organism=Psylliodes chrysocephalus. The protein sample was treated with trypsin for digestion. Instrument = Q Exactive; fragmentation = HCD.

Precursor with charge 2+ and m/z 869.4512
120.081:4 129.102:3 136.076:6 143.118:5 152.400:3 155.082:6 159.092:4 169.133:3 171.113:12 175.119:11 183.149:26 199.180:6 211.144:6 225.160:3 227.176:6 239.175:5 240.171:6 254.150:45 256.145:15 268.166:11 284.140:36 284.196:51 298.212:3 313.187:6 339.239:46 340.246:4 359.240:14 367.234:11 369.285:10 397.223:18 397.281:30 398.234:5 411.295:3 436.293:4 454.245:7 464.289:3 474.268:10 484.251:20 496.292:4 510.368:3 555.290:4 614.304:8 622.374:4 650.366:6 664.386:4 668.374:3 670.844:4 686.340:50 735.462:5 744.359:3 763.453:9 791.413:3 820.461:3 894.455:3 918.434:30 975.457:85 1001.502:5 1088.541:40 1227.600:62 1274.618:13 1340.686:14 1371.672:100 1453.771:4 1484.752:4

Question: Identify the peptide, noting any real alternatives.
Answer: {"VGPLPWLGPMTDDAIR": "almost certain, 99%"}

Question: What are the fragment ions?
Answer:
- a2, 129.102
- internal LG-CO, 143.118
- internal GP, 155.082
- imm. W, 159.092
- internal LG, 171.113
- y1, 175.119
- internal PL-CO, 183.149
- internal PL, 211.144
- b3, 254.150
- internal PW-CO, 256.145
- internal GPL, 268.166
- internal PW, 284.140
- a4, 339.239
- y3, 359.240
- b4, 367.234
- internal LPW, 397.223
- a5, 436.293
- internal PWLG, 454.245
- b5, 464.289
- y4, 474.268
- a6, 622.374
- b6, 650.366
- internal PLPWLG, 664.386
- y12++, 686.340
- b7, 763.453
- y14++, 791.413
- y8, 918.434
- y9, 975.457
- y10, 1088.541
- y11, 1274.618
- y12, 1371.672
- y13, 1484.752